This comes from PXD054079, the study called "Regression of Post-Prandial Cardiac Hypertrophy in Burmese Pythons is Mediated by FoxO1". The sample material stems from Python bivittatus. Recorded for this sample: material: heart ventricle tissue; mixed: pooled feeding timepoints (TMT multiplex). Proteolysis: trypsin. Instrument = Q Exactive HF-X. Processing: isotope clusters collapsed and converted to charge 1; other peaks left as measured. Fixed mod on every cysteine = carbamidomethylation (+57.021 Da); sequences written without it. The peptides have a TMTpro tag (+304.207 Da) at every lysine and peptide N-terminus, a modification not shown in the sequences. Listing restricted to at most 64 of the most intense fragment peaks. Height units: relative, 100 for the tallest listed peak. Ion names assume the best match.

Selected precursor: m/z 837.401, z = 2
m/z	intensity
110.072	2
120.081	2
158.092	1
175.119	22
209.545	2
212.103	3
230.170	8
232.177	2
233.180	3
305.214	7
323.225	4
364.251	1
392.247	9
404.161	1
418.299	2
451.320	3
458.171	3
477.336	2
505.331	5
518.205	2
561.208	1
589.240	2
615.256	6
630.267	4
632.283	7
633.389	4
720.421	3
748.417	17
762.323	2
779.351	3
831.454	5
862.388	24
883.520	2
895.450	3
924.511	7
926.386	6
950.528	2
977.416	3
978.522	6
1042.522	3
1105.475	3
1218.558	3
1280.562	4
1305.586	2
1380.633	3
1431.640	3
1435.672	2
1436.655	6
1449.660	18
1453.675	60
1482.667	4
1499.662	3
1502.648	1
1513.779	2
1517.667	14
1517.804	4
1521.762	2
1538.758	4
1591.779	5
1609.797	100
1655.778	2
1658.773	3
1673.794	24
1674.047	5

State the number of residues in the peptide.
Length: 11 residues.

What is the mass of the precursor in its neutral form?
1672.787 Da [(m/z − 1.00728) × 2].

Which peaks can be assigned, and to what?
175.119 y1
632.283 y5
779.351 y6
926.386 y7
392.247 b1
505.331 b2
633.389 b3
748.417 b4
895.450 b5
1042.522 b6
158.092 y1-NH3
404.161 y3-NH3
518.205 y4-NH3
615.256 y5-NH3
762.323 y6-NH3
862.388 y7-CH4SO
977.416 y8-CH4SO
1105.475 y9-CH4SO
1218.558 y10-CH4SO
831.454 b5-CH4SO
978.522 b6-CH4SO
1482.667 b10-NH3
364.251 a1
477.336 a2
720.421 a4
1673.794 precursor
458.171 PNMD internal
120.081 imm(F)
305.214 whole tag

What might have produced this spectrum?
SIQDM[Oxidation]FPNMDR
Confidence in the match: secure
Competing matches: none close

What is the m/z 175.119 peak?
Assignment for m/z 175.119: y1, i.e. the last residue (R), charge 1+.

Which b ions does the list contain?
b1, b2, b3, b4, b5 and b6.